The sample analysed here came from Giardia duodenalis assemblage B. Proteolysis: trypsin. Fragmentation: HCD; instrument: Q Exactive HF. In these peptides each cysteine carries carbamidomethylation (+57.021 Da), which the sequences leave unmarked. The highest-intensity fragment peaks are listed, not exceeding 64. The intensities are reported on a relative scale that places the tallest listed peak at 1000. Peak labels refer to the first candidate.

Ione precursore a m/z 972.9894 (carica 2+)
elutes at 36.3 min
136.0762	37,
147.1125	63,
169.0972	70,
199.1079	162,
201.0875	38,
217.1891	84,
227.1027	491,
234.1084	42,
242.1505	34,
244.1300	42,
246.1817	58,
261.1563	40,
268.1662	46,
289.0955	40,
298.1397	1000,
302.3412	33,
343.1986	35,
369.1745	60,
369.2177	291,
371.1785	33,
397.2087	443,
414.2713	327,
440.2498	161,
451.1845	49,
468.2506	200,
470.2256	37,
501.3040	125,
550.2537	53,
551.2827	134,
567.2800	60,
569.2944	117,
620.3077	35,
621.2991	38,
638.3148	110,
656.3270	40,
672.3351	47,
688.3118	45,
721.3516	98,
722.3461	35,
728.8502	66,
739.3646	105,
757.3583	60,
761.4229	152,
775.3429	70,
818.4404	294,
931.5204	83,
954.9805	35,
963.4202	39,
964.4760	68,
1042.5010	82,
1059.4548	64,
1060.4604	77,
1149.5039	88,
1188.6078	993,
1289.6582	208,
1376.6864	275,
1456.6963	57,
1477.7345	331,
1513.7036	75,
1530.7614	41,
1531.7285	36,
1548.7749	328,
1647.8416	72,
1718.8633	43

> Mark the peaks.
y1 147.1125 | y2 246.1817 | y4 414.2713 | y5 501.3040 | y7 761.4229 | y8 818.4404 | y9 931.5204 | y11 1188.6078 | y12 1289.6582 | y13 1376.6864 | y14 1477.7345 | y14++ 739.3646 | y15 1548.7749 | y16 1647.8416 | y17 1718.8633 | b2 227.1027 | b3 298.1397 | b4 397.2087 | b5 468.2506 | b6 569.2944 | b7 656.3270 | y15-H2O 1530.7614 | b6-H2O 551.2827 | b7-H2O 638.3148 | b15-H2O 1513.7036 | a2 199.1079 | a5 440.2498 | precursor-NH3++ 964.4760 | internal-PA 169.0972 | internal-EA 201.0875 | internal-AVA 242.1505 | internal-LGP 268.1662 | internal-AVAT 343.1986 | internal-PCLGPY 688.3118 | immonium Y 136.0762

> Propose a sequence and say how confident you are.
PEAVATSTPCLGPYSPAVK, probability 99%